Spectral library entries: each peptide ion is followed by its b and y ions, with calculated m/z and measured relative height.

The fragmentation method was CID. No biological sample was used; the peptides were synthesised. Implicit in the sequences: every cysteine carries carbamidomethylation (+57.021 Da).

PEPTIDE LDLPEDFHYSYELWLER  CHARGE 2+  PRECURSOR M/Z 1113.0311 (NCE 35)
342.202,2 [b3] 417.246,2 [y3] 603.325,5 [y4] 683.325,1 [b6] 698.338,2 [y10++]
716.409,7 [y5] 771.872,2 [y11++] 811.872,2 [b13++] 829.386,3 [y12++] 830.393,2 [b7]
845.452,4 [y6] 893.907,2 [y13++] 942.434,58 [y14++] 967.452,8 [b8] 998.976,100 [y15++]
1008.515,6 [y7] 1056.489,2 [y16++] 1095.547,21 [y8] 1130.515,6 [b9] 1217.547,2 [b10]
1258.610,20 [y9] 1380.611,2 [b11] 1395.669,17 [y10] 1509.653,3 [b12] 1542.738,11 [y11]
1622.737,3 [b13] 1657.765,3 [y12] 1786.807,1 [y13] 1808.817,2 [b14] 1883.860,2 [y14]

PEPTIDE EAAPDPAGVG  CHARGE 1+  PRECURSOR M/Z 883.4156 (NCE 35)
400.219,30 [y5] 484.204,2 [b5] 612.299,72 [y7] 652.294,26 [b7] 683.336,33 [y8]
709.315,13 [b8] 808.384,100 [b9]

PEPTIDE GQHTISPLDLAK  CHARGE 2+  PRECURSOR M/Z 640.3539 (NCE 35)
218.150,2 [y2] 323.146,9 [b3] 331.234,9 [y3] 424.194,13 [b4] 446.261,2 [y4]
475.241,3 [b9++] 531.783,2 [b10++] 537.278,17 [b5] 547.814,100 [y10++] 567.301,3 [b11++]
611.843,3 [y11++] 624.310,9 [b6] 656.398,15 [y6] 743.430,55 [y7] 834.447,1 [b8]
856.514,33 [y8] 949.474,6 [b9] 957.562,35 [y9] 1062.558,3 [b10] 1094.620,6 [y10]
1133.595,5 [b11]

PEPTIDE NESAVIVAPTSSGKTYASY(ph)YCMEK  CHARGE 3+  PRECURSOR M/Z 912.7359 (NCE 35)
331.125,4 [b3] 402.162,5 [b4] 407.196,3 [y3] 487.163,1 [y6++] 501.230,14 [b5]
530.679,3 [y7++] 566.198,4 [y8++] 567.227,3 [y4] 614.314,14 [b6] 647.730,3 [y9++]
671.354,8 [b14++] 698.253,2 [y10++] 713.383,12 [b7] 721.878,6 [b15++] 730.290,9 [y5]
762.301,3 [y11++] 784.420,13 [b8] 790.812,3 [y12++] 803.410,6 [b16++] 834.328,10 [y13++]
838.928,3 [b17++] 877.844,11 [y14++] 881.473,24 [b9] 882.444,29 [b18++] 928.368,7 [y15++]
973.320,21 [y6] 976.894,51 [y16++] 982.520,1 [b10] 1003.959,9 [b19++] 1012.412,100 [y17++]
1060.352,7 [y7] 1061.947,58 [y18++] 1069.552,3 [b11] 1085.491,1 [b20++] 1118.489,44 [y19++]
1131.389,8 [y8] 1156.584,4 [b12] 1165.506,1 [b21++] 1168.023,61 [y20++] 1203.542,28 [y21++]
1247.057,50 [y22++] 1294.452,4 [y9] 1295.547,4 [b23++] 1341.701,1 [b14] 1395.500,1 [y10]